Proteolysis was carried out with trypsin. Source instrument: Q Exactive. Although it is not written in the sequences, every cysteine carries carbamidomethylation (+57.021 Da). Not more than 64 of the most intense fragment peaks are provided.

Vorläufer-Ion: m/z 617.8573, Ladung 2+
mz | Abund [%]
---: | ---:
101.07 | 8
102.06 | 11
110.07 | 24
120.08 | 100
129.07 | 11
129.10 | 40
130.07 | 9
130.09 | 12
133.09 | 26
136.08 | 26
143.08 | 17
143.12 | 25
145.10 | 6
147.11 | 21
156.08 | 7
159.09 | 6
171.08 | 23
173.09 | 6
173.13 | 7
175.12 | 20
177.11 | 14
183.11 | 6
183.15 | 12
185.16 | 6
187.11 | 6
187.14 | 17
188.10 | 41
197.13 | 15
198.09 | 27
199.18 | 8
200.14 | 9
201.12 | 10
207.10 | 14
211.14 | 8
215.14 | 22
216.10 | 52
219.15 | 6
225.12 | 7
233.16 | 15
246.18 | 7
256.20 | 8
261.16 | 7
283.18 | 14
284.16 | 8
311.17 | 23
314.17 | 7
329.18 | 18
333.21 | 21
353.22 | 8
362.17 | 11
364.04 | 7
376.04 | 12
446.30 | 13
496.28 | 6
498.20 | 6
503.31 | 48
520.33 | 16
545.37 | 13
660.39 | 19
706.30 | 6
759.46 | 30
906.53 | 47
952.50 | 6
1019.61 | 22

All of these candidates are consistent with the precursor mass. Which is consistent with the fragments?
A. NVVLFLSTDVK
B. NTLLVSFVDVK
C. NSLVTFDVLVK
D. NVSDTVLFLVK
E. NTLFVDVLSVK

Final answer: E, NTLFVDVLSVK.

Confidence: almost certain, 99%
Identified fragments: {"120.08": "immonium F", "129.10": "y1-H2O", "130.09": "y1-NH3", "147.11": "y1", "173.13": "int(LS-CO)", "183.11": "int(LS-H2O)", "187.11": "int(SV)", "187.14": "int(TL-CO)", "188.10": "a2", "197.13": "int(TL-H2O)", "198.09": "b2-H2O", "201.12": "int(LS)", "215.14": "int(TL)", "216.10": "b2", "233.16": "int(LF-CO)", "246.18": "y2", "261.16": "int(LF)", "311.17": "b3-H2O", "314.17": "int(VDV)", "329.18": "b3", "333.21": "y3", "362.17": "int(FVD)", "446.30": "y4", "545.37": "y5", "660.39": "y6", "759.46": "y7", "906.53": "y8", "1019.61": "y9"}